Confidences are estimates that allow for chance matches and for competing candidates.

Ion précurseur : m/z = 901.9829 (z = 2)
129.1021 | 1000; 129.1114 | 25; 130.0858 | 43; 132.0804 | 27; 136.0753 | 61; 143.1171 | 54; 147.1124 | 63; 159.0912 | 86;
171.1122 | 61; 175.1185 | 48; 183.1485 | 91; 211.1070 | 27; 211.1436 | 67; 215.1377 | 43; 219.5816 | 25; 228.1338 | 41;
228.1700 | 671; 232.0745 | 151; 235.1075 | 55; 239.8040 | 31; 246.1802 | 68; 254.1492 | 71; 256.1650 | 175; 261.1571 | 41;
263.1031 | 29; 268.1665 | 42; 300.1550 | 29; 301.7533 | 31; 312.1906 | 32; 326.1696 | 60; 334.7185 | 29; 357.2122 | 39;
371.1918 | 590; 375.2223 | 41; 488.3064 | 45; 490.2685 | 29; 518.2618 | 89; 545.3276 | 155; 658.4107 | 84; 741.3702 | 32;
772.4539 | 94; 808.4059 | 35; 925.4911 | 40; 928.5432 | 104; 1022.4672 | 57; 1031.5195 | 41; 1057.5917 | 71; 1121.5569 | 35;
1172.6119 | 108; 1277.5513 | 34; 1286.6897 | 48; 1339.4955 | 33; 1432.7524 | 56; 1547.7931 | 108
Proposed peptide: (cam)-VVDFIDEGVNIGLEVK
Assignment confidence: moderate
Annotated peaks: y1 147.1124; y2 246.1802; y3 375.2223; y4 488.3064; y5 545.3276; y6 658.4107; y7 772.4539; y9 928.5432; y10 1057.5917; y11 1172.6119; y13 1432.7524; y14 1547.7931; b2 256.1650; b3 371.1918; b4 518.2618; y1-NH3 130.0858; y3-H2O 357.2122; a1 129.1021; a2 228.1700; internal IG-CO 143.1171; internal IG 171.1122; internal NI 228.1338; internal DF-CO 235.1075; internal FI 261.1571; internal DF 263.1031; internal GLE 300.1550

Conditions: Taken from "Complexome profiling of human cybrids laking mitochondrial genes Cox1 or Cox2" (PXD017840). Organism of origin: Homo sapiens. Conditions of this sample: run type: fraction series; strain: 143B osteosarcoma-derived cybrid; genotype: lacking mitochondrial MT-CO1 (Cox1); extract: blue-native gel slice, in-gel tryptic digest; fraction: 32. Peptides were produced with trypsin as the protease. The peptide ions were fragmented by HCD; the mass spectrometer was Q Exactive.